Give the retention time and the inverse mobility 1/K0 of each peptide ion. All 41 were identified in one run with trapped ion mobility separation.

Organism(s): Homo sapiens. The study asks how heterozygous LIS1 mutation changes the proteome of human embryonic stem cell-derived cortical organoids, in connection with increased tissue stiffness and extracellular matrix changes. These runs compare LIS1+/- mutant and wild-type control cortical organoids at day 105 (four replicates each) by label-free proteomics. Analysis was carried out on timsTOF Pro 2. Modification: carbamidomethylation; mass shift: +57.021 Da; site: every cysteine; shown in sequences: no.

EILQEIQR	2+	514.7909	33.0	0.827
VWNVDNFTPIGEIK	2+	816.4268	68.2	1.013
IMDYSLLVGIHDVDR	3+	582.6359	63.1	0.855
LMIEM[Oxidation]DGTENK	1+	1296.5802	22.7	1.540
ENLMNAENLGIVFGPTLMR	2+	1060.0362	85.6	1.164
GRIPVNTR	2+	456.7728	7.4	0.775
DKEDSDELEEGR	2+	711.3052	10.3	0.918
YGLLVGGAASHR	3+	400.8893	25.4	0.752
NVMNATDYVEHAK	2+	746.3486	30.4	0.991
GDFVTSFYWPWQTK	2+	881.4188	84.3	1.050
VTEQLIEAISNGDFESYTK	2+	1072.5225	71.0	1.166
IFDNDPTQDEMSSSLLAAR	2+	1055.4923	60.2	1.143
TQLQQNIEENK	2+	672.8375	15.9	0.944
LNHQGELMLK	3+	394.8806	19.8	0.713
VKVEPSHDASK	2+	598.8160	3.4	0.878
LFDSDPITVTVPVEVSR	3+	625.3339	70.5	0.902
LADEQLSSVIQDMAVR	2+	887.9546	69.0	1.055
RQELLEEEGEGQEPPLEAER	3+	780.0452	41.3	0.878
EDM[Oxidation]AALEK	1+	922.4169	7.6	1.268
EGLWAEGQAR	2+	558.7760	28.1	0.836
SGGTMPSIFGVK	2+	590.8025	51.3	0.877
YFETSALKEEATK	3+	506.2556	29.5	0.748
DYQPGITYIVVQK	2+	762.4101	55.3	0.988
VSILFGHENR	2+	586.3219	29.3	0.882
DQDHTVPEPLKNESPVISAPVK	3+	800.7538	46.5	0.911
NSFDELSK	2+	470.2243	21.4	0.787
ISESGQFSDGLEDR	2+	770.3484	34.2	0.975
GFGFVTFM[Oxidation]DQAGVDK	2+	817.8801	60.0	1.010
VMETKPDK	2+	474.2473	3.0	0.759
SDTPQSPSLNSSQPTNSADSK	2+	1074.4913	22.6	1.117
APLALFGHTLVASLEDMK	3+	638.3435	85.7	0.857
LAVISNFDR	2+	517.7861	43.0	0.817
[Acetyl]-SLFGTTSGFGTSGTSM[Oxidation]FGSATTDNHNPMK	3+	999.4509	74.5	1.097
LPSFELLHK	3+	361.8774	47.4	0.688
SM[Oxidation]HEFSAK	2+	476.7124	3.6	0.790
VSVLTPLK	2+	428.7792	37.7	0.761
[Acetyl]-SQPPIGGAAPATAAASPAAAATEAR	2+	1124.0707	51.6	1.203
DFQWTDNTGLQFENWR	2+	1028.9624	75.2	1.101
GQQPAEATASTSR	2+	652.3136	6.9	0.879
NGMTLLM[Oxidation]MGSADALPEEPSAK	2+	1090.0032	63.7	1.150
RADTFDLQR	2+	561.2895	18.1	0.849